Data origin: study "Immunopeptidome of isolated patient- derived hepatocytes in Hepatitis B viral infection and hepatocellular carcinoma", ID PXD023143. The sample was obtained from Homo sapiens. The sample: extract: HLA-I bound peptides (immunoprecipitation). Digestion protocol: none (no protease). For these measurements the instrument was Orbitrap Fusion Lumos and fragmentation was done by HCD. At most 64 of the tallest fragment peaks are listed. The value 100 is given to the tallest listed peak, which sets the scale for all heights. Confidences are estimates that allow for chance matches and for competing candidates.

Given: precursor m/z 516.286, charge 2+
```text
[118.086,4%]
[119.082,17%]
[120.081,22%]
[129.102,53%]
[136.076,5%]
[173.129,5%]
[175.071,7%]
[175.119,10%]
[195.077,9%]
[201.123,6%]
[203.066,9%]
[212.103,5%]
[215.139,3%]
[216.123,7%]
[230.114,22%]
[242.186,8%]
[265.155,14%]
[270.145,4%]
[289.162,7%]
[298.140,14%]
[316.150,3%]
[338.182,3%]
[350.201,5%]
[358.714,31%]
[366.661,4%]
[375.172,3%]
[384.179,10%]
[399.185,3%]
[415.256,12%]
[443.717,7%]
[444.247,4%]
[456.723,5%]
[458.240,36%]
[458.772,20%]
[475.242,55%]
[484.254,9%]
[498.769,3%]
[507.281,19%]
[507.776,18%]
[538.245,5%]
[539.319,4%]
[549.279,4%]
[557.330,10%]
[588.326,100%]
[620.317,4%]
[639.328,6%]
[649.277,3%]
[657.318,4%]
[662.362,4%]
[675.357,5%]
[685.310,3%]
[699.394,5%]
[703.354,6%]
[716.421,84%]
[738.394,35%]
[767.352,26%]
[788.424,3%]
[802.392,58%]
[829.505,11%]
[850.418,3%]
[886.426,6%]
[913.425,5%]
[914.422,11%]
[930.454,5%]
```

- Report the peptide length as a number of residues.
  Its length is 8 residues.

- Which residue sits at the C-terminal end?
  It is arginine (R).

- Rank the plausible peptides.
  #1 DSIKIWNR, probability 0.99

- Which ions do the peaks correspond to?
  175.119: y1+; 289.162: y2+; 475.242: y3+; 588.326: y4+; 716.421: y5+; 358.714: y5++; 829.505: y6+; 415.256: y6++; 458.772: y7++; 203.066: b2+; 316.150: b3+; 444.247: b4+; 557.330: b5+; 699.394: y5-NH3+; 350.201: y5-NH3++; 298.140: b3-H2O+; 539.319: b5-H2O+; 175.071: a2+; 507.281: precursor-H2O++; 507.776: precursor-NH3++; 173.129: int SI-CO; 201.123: int SI; 242.186: int IK
Apparently also in the isolation window: TQYRAM(ox)FV [z=2] - 118.086: y1+; 230.114: b2+; 265.155: y2+; 549.279: b4+; 620.317: b5+; 639.328: y5+; 767.352: b6+; 802.392: y6+; 914.422: b7+; 930.454: y7+